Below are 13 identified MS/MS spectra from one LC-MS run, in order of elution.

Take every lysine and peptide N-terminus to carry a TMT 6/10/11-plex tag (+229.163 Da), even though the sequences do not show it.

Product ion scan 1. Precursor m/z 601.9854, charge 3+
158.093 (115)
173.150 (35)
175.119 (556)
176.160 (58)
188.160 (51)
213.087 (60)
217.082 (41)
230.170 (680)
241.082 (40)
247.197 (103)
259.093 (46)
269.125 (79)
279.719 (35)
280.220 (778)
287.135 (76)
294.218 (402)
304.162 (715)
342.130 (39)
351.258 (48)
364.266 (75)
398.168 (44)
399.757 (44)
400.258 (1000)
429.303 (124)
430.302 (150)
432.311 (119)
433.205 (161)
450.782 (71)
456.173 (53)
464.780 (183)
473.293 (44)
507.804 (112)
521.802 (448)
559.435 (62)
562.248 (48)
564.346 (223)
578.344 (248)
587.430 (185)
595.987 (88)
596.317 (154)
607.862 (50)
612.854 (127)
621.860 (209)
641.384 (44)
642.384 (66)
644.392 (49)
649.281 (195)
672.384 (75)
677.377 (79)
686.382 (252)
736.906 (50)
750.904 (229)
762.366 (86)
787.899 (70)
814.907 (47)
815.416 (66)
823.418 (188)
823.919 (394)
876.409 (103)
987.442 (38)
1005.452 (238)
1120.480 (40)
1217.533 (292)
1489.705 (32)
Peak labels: 400.258 b3^2, 304.162 y2, 230.170 whole tag, 175.119 y1, 521.802 b5^2, 294.218 b1^2, 1217.533 y10, 686.382 b8^2, 578.344 b6^2, 1005.452 y8, 750.904 b9^2, 621.860 b7^2, 649.281 y5, 587.430 b1, 464.780 b4^2, 433.205 y3, 596.317 parent-NH3^3, 612.854 b7-H2O^2, 158.093 y1-NH3, 876.409 y7, 595.987 parent-H2O^3, 762.366 y6, 677.377 b8-H2O^2, 287.135 y2-NH3, 559.435 a1, 213.087 int(PD), 456.173 int(PDEN), 562.248 y4, 259.093 int(EE), 217.082 int(SE), 241.082 int(EE-H2O), 1120.480 y9, 342.130 int(PDE), 987.442 y8-H2O
Suggested sequence: KPDENLSEEER (confident)
Molecular formula: C70[13C]8H128N18[15N]2O28
Calculated monoisotopic mass: 1802.9416 Da
Protein match: Hsp90 co-chaperone Cdc37 (Cdc37, Q24276)
Protein's organism: Drosophila melanogaster

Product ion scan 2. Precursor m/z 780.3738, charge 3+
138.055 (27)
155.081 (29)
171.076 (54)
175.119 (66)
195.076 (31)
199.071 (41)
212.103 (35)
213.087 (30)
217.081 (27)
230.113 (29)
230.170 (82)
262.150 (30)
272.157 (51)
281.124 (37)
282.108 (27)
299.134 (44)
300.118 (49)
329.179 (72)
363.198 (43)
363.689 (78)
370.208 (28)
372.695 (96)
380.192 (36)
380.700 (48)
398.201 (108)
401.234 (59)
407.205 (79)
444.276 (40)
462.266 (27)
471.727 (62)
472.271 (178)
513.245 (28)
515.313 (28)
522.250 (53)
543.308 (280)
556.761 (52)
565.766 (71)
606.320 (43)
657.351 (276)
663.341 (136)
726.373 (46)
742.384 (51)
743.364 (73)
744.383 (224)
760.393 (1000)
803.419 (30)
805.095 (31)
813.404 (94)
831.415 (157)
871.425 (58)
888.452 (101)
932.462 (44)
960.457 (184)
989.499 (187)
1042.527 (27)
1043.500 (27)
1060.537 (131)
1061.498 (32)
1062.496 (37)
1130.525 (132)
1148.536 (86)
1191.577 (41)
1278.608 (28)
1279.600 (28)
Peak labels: 760.393 y8, 543.308 b4, 657.351 b5, 744.383 b6, 989.499 y10, 960.457 b8, 472.271 b3, 831.415 b7, 663.341 y7, 1130.525 b10-H2O, 1060.537 y11, 398.201 int(ATQP), 888.452 y9, 813.404 b7-H2O, 1148.536 b10, 230.170 whole tag, 743.364 y8-NH3, 175.119 y1, 401.234 b2, 871.425 y9-NH3, 742.384 y8-H2O, 380.700 y8^2, 726.373 b6-H2O, 299.134 int(PGGS), 932.462 a8, 606.320 y6, 363.198 y3, 1191.577 y12, 199.071 int(SE-H2O), 444.276 a3, 1062.496 b9 13C, 212.103 int(PGG), 1061.498 b9, 262.150 y2, 803.419 a7, 155.081 int(PG), 230.113 int(TQ), 515.313 a4, 1278.608 y13, 462.266 y4, 1043.500 b9-H2O, 217.081 int(SE), 1042.527 y11-H2O
Suggested sequence: GNAANSSETSMATQPGGSVTSR (confident)
Molecular formula: C89[13C]4H156N29[15N]O38S
Calculated monoisotopic mass: 2338.1022 Da
Protein match: Sodium/potassium/calcium exchanger Nckx30C (Nckx30C, Q9U6A0)
Protein's organism: Drosophila melanogaster

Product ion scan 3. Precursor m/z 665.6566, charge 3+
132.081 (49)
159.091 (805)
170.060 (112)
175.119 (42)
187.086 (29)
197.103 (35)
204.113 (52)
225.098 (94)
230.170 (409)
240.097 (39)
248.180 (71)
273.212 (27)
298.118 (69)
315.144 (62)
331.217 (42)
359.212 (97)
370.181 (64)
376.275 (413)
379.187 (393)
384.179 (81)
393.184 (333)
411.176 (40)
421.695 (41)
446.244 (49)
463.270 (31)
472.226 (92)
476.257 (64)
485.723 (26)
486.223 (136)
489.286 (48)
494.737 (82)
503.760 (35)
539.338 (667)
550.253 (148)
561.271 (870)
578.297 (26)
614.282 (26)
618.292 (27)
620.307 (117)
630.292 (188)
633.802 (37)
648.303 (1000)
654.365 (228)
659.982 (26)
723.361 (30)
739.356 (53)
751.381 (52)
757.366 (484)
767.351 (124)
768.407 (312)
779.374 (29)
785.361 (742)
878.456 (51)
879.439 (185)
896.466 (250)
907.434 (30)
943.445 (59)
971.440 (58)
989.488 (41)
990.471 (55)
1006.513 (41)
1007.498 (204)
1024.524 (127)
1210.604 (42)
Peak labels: 648.303 b4, 561.271 b3, 159.091 imm. W, 785.361 b5, 539.338 y2, 757.366 a5, 376.275 y1, 230.170 whole tag, 393.184 b5^2, 768.407 y4, 896.466 y5, 654.365 y3, 1007.498 y6-NH3, 630.292 b4-H2O, 879.439 y5-NH3, 550.253 b7^2, 486.223 b6^2, 1024.524 y6, 767.351 b5-H2O, 620.307 a4, 359.212 b1, 225.098 int(SH), 384.179 b5-H2O^2, 315.144 int(WQ), 943.445 a6, 971.440 b6, 751.381 y4-NH3, 878.456 y5-H2O, 446.244 b2, 1210.604 y7, 331.217 a1, 1006.513 y6-H2O, 411.176 int(SHW), 503.760 y6-H2O^2, 197.103 int(SH-CO), 614.282 b8^2, 659.982 parent-NH3^3
Suggested sequence: ESDSHWQQNDYK (confident)
Molecular formula: C81[13C]8H129N21[15N]2O29
Calculated monoisotopic mass: 1993.9536 Da
Protein match: Sulfite oxidase, mitochondrial (shop, Q9VWP4)
Protein's organism: Drosophila melanogaster

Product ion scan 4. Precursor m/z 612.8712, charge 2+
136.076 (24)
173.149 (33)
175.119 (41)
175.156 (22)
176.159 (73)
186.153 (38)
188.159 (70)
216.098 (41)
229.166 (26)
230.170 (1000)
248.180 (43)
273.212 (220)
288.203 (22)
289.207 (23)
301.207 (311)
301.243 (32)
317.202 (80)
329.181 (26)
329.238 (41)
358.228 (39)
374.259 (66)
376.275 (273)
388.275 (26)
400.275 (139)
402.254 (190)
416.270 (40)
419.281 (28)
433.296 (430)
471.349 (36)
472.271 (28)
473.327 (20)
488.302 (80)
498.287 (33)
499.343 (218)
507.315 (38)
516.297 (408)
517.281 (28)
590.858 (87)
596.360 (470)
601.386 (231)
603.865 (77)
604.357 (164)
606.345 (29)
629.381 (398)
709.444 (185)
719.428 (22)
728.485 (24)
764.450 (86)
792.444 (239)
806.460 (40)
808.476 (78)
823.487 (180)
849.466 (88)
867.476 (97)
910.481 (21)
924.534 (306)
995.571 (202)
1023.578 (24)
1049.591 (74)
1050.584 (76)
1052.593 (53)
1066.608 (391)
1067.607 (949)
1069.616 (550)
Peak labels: 230.170 whole tag, 596.360 y3, 433.296 y2, 516.297 b3, 629.381 b4, 301.207 b1, 924.534 y6, 376.275 y1, 792.444 b5, 601.386 a4, 273.212 a1, 402.254 b2, 709.444 y4, 823.487 y5, 604.357 parent-NH3^2, 849.466 b6, 764.450 a5, 488.302 a3, 603.865 parent-H2O^2, 374.259 a2, 216.098 int(TN), 416.270 y2-NH3, 806.460 y5-NH3, 498.287 b3-H2O, 329.181 int(TNL), 136.076 imm. Y
Suggested sequence: ATNLYGK (confident)
Molecular formula: C50[13C]8H95N11[15N]2O15
Calculated monoisotopic mass: 1223.7280 Da

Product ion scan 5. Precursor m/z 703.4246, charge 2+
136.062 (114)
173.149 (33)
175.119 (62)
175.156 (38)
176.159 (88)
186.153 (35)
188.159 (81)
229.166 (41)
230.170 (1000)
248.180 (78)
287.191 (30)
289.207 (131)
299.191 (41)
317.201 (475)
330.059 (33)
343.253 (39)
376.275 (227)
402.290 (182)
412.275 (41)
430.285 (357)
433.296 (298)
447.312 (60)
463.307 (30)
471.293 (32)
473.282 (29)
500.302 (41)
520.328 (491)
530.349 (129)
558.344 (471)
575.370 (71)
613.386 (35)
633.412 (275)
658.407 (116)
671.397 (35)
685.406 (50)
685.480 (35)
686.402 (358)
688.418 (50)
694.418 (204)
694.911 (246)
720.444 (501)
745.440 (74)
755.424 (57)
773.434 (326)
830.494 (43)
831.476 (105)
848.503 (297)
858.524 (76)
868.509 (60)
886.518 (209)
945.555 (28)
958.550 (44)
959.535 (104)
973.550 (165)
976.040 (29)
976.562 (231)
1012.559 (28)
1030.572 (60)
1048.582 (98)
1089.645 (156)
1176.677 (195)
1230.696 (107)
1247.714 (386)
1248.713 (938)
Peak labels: 230.170 whole tag, 720.444 y5, 520.328 y3, 317.201 b1, 558.344 b3, 686.402 b4, 430.285 b2, 773.434 b5, 433.296 y2, 848.503 y6, 633.412 y4, 694.911 parent-NH3^2, 976.562 y7, 376.275 y1, 886.518 b6, 694.418 parent-H2O^2, 402.290 a2, 973.550 b7, 1089.645 y8, 289.207 a1, 530.349 a3, 658.407 a4, 831.476 y6-NH3, 959.535 y7-NH3, 858.524 a6, 745.440 a5, 868.509 b6-H2O, 1030.572 b8, 755.424 b5-H2O, 958.550 y7-H2O, 830.494 y6-H2O, 412.275 b2-H2O, 945.555 a7, 1012.559 b8-H2O
Suggested sequence: SLQQSLSGK (confident)
Molecular formula: C55[13C]8H110N14[15N]2O19
Calculated monoisotopic mass: 1404.8342 Da
Protein match: Serpin, putative (Spn43Ab, Q9U5W8)
Protein's organism: Drosophila melanogaster

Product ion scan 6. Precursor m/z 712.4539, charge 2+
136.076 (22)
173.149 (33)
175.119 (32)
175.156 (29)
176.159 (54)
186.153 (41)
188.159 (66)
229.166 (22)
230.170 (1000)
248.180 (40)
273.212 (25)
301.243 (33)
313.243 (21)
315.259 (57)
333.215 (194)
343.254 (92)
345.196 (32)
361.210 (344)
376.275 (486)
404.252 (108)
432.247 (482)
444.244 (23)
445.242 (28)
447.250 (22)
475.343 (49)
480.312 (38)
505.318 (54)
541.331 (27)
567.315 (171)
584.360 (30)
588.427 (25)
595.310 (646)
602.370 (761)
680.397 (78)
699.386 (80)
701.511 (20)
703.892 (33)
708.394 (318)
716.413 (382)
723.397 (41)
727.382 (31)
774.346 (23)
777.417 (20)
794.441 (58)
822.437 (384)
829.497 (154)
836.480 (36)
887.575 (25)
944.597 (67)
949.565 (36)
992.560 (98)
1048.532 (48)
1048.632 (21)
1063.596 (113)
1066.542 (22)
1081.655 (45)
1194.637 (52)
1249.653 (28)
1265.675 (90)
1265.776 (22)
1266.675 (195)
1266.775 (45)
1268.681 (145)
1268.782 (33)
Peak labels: 230.170 whole tag, 376.275 y1, 343.254 b1, 944.597 y7, 315.259 a1, 475.343 y2, 1081.655 y8, 723.397 b5, 480.312 b2, 836.480 b6, 949.565 b7, 541.331 y8^2, 588.427 y3, 887.575 y6, 1048.632 b8, 701.511 y4
Suggested sequence: LHGGELLVK (fairly confident)
Molecular formula: C60[13C]8H116N14[15N]2O16
Calculated monoisotopic mass: 1422.8964 Da
Protein match: Protein crumbs (crb, P10040)
Protein's organism: Drosophila melanogaster
Probable second peptide in the scan: MAYINPEK [z=2] - 432.247 b2, 505.318 y2, 595.310 b3, 602.370 y3, 708.394 b4, 716.413 y4, 822.437 b5, 829.497 y5, 992.560 y6, 1048.532 b7, 1063.596 y7

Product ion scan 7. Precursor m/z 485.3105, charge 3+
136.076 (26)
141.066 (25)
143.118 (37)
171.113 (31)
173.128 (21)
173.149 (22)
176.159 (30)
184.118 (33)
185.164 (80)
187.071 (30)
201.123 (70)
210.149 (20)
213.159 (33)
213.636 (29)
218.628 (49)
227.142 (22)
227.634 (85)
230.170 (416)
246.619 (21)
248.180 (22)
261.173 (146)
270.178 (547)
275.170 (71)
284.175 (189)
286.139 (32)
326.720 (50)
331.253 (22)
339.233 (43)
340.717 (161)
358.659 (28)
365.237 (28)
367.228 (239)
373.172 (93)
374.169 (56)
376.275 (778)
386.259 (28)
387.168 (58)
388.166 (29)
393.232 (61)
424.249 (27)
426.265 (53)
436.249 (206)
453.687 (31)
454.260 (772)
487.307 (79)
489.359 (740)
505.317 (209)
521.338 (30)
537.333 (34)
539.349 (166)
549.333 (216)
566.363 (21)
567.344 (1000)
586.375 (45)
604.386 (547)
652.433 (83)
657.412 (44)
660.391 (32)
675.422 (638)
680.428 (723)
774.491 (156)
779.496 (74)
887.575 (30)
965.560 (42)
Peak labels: 567.344 b3, 376.275 y1, 454.260 b2, 489.359 y2, 680.428 b4, 675.422 y4, 604.386 y3, 230.170 whole tag, 367.228 b1, 549.333 b3-H2O, 436.249 b2-H2O, 284.175 b3^2, 539.349 a3, 340.717 b4^2, 774.491 y5, 227.634 b2^2, 652.433 a4, 185.164 int(LV-CO), 779.496 b5, 275.170 b3-H2O^2, 201.123 int(SI), 426.265 a2, 218.628 b2-H2O^2, 586.375 y3-H2O, 657.412 y4-H2O, 339.233 a1, 965.560 b7, 143.118 int(VA-CO), 184.118 b1^2, 213.159 int(LV), 286.139 int(VAD), 171.113 int(VA), 887.575 y6, 187.071 int(AD), 173.128 int(SI-CO)
Suggested sequence: HSILVADLK (confident)
Molecular formula: C61[13C]8H118N14[15N]2O17
Calculated monoisotopic mass: 1452.9070 Da
Protein match: Megalin, isoform A (mgl, A8JTM7)
Protein's organism: Drosophila melanogaster

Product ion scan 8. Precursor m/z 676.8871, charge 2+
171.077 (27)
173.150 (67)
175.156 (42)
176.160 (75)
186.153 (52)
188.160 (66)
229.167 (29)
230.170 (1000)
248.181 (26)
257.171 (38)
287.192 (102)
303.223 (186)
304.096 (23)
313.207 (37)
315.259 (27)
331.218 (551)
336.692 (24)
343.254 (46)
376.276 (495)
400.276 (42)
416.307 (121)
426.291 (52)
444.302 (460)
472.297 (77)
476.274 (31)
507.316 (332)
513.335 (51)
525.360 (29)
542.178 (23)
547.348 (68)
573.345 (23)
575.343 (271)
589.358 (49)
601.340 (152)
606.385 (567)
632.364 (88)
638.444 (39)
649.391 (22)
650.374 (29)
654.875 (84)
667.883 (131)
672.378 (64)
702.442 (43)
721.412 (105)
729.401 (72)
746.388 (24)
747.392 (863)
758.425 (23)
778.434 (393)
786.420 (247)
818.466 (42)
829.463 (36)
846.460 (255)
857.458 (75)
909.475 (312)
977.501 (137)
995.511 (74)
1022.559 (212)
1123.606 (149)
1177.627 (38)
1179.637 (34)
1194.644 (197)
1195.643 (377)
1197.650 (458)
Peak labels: 230.170 whole tag, 747.392 b5, 606.385 y3, 331.218 b1, 376.276 y1, 444.302 b2, 778.434 y5, 507.316 y2, 909.475 y6, 575.343 b3, 846.460 b6, 1022.559 y7, 303.223 a1, 977.501 b7, 667.883 parent-H2O^2, 416.307 a2, 721.412 y4, 632.364 b4, 547.348 a3, 426.291 b2-H2O, 589.358 y3-NH3, 818.466 a6, 304.096 int(MGD)
Suggested sequence: TLMGDVMK (confident)
Molecular formula: C53[13C]8H107N11[15N]2O16S2
Calculated monoisotopic mass: 1351.7609 Da
Protein match: V-type proton ATPase subunit D 1 (Vha36-1, Q9V7D2)
Protein's organism: Drosophila melanogaster

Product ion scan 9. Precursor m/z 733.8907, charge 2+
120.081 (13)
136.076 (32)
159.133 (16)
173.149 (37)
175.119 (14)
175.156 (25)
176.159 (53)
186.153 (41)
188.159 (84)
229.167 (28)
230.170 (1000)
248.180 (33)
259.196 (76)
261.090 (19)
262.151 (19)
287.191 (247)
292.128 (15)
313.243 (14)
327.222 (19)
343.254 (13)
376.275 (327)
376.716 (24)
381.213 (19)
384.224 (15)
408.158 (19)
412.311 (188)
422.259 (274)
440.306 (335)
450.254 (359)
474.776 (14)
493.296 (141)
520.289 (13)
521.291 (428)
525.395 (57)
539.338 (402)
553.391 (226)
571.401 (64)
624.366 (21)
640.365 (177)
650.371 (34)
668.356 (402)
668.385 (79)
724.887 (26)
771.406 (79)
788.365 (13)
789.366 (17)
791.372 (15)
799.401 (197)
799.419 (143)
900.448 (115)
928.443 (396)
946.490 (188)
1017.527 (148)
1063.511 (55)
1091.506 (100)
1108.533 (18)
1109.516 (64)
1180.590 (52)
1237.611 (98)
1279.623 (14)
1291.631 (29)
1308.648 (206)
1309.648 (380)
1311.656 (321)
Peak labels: 230.170 whole tag, 521.291 b3, 668.356 b4, 539.338 y2, 928.443 b6, 450.254 b2, 376.275 y1, 422.259 a2, 287.191 b1, 799.401 b5, 946.490 y5, 640.365 a4, 1017.527 y6, 799.419 y4, 493.296 a3, 900.448 a6, 1091.506 b7, 668.385 y3, 771.406 a5, 259.196 a1, 1063.511 a7, 1180.590 y7, 650.371 y3-H2O, 136.076 imm. Y, 724.887 parent-H2O^2, 261.090 int(ME), 408.158 int(FME), 120.081 imm. F
Suggested sequence: GYAFMEYK (confident)
Molecular formula: C64[13C]8H105N11[15N]2O17S
Calculated monoisotopic mass: 1465.7681 Da
Protein match: Eukaryotic translation initiation factor 3 subunit B (eIF3b, Q0E940)
Protein's organism: Drosophila melanogaster

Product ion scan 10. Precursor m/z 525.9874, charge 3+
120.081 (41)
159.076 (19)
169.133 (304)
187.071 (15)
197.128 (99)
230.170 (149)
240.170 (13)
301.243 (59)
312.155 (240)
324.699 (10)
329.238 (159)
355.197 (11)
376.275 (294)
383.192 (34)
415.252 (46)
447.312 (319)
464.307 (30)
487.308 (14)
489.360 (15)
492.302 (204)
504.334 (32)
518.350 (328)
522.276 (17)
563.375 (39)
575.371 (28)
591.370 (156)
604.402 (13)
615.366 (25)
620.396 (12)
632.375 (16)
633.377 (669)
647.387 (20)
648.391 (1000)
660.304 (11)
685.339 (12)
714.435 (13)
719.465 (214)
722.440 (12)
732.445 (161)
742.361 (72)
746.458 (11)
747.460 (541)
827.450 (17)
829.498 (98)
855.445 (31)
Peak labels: 648.391 b4, 633.377 y4, 747.460 b5, 518.350 y3, 447.312 y2, 169.133 int(VP-CO), 376.275 y1, 312.155 int(PVD), 719.465 a5, 492.302 b2, 732.445 y5, 329.238 b1, 591.370 b3, 230.170 whole tag, 197.128 int(VP), 829.498 y6, 301.243 a1, 415.252 y6^2, 563.375 a3, 383.192 int(PVDA), 464.307 a2, 615.366 y4-H2O, 159.076 int(DA-CO), 187.071 int(DA), 714.435 y5-H2O, 620.396 a4
Suggested sequence: VYVGVPVDAAK (confident)
Molecular formula: C68[13C]8H124N14[15N]2O19
Calculated monoisotopic mass: 1574.9438 Da
Protein match: Filamin-A (cher, Q9VEN1)
Protein's organism: Drosophila melanogaster
Probable second peptide in the scan: YEYGIFAQK [z=3] - 504.334 y2, 522.276 b2, 575.371 y3, 685.339 b3, 722.440 y4, 742.361 b4, 855.445 b5

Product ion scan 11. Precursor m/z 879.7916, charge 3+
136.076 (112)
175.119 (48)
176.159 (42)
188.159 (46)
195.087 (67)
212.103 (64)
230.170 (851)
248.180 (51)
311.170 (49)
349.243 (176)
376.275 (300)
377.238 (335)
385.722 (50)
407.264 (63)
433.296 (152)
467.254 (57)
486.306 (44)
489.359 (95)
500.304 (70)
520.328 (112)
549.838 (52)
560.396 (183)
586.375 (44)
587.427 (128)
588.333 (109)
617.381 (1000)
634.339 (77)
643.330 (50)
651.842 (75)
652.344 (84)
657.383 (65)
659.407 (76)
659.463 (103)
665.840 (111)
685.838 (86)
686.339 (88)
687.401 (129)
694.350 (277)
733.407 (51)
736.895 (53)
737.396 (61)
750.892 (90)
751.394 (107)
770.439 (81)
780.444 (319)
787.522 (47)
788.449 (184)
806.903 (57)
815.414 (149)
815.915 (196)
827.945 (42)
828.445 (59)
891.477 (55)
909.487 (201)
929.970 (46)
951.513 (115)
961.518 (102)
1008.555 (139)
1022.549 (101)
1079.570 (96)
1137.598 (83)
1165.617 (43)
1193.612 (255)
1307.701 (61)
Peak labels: 617.381 y4, 230.170 whole tag, 377.238 b1, 780.444 y5, 376.275 y1, 694.350 b11^2, 1193.612 b9, 909.487 y6, 815.915 b13^2 13C, 788.449 b5, 349.243 a1, 433.296 y2, 815.414 b13^2, 1008.555 y7, 687.401 b4, 951.513 b6, 136.076 imm. Y, 520.328 y3, 665.840 b10^2, 588.333 b3, 751.394 b12^2 13C, 1022.549 b7, 1079.570 b8, 750.892 b12^2, 686.339 b11-NH3^2 13C, 685.838 b11-NH3^2, 1137.598 y8, 770.439 b5-H2O, 659.407 a4, 195.087 int(HG), 212.103 int(PN), 1307.701 y10, 806.903 b13-NH3^2, 891.477 y6-H2O, 311.170 int(PNV), 1165.617 a9
Suggested sequence: FPNVTYAGNHGLEVEYPSGK (confident)
Molecular formula: C115[13C]8H183N27[15N]2O35
Calculated monoisotopic mass: 2636.3640 Da
Protein match: Trehalose 6-phosphate phosphatase (Tppl, Q9VM18)
Protein's organism: Drosophila melanogaster

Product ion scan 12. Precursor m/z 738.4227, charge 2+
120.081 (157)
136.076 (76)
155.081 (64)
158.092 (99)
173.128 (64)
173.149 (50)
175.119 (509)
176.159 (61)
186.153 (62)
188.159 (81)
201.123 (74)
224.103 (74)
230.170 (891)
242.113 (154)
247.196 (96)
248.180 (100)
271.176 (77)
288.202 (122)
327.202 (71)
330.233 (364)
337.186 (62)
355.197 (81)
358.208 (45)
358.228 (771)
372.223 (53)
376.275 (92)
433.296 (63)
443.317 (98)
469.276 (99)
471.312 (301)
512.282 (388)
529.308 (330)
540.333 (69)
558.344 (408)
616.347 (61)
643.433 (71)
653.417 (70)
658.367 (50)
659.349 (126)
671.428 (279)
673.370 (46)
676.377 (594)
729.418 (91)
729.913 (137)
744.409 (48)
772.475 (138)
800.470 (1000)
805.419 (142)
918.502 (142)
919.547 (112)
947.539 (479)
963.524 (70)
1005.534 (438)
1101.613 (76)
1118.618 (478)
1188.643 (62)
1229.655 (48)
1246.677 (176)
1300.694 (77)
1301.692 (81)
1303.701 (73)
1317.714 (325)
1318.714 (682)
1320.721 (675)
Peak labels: 800.470 b5, 230.170 whole tag, 358.228 b1, 676.377 y6, 175.119 y1, 947.539 b6, 1118.618 y10, 1005.534 y9, 558.344 b3, 512.282 y5-NH3, 330.233 a1, 529.308 y5, 471.312 b2, 671.428 b4, 120.081 imm. F, 242.113 int(PGS), 805.419 y7, 918.502 y8, 772.475 a5, 729.913 parent-NH3^2, 659.349 y6-NH3, 288.202 y2, 919.547 a6, 158.092 y1-NH3, 443.317 a2, 729.418 parent-H2O^2, 355.197 int(PGSL), 271.176 y2-NH3, 1101.613 b8, 224.103 int(PGS-H2O), 201.123 int(LS), 643.433 a4, 653.417 b4-H2O, 540.333 b3-H2O, 173.128 int(LS-CO), 155.081 int(PG), 1188.643 b9, 658.367 y6-H2O, 358.208 y3-NH3
Suggested sequence: QLSLEFPGSLR (confident)
Molecular formula: C64[13C]4H111N16[15N]O19
Calculated monoisotopic mass: 1474.8347 Da
Protein match: ER membrane protein complex subunit 2 (EMC2A, Q8SZM8)
Protein's organism: Drosophila melanogaster

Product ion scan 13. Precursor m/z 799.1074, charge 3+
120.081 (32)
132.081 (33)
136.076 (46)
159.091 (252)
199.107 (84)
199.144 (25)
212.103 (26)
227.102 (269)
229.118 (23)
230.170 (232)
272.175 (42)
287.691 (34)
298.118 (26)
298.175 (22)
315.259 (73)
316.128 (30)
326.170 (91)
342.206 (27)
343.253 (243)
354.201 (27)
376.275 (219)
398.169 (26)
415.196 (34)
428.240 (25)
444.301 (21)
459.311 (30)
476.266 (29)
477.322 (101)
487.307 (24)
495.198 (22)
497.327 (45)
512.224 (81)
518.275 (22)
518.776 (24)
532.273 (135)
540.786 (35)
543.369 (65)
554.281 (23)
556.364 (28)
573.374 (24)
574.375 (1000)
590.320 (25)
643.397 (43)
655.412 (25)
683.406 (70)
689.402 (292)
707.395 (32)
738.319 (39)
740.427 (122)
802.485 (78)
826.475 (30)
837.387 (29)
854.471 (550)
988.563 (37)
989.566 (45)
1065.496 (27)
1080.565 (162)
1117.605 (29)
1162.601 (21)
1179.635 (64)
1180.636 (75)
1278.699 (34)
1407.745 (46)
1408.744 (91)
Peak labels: 574.375 y3, 854.471 b6, 689.402 y4, 227.102 int(PE), 159.091 imm. W, 343.253 b1, 230.170 whole tag, 376.275 y1, 1080.565 b8, 740.427 b5, 477.322 y2, 326.170 int(PEV), 199.107 int(PT), 512.224 int(PGWGN), 802.485 y5, 1180.636 b9 13C, 315.259 a1, 683.406 b4, 1179.635 b9, 1407.745 b11, 497.327 b3, 989.566 y6 13C, 988.563 y6, 415.196 int(VEW), 1278.699 b10, 287.691 y3^2, 826.475 a6, 316.128 int(EW), 459.311 y2-H2O, 1117.605 y7, 556.364 y3-H2O, 398.169 int(GNPE), 298.118 int(EW-H2O), 212.103 int(NP), 199.144 int(VV), 655.412 a4, 229.118 int(EV), 554.281 int(PEVVE), 1162.601 b9-NH3
Suggested sequence: IPGWGNPEVVEWIDPTK (confident)
Molecular formula: C107[13C]8H173N23[15N]2O30
Calculated monoisotopic mass: 2394.2989 Da

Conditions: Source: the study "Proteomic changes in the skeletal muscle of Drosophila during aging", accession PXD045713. The biological source of the sample is Drosophila melanogaster. Recorded for this sample: run type: fraction series; strain: w1118; material: thorax (skeletal muscle), male; mixed conditions: age 1 week and 8 weeks; fraction: 1. The protein sample was treated with trypsin for digestion. How were the spectra acquired? On Orbitrap Fusion, using HCD.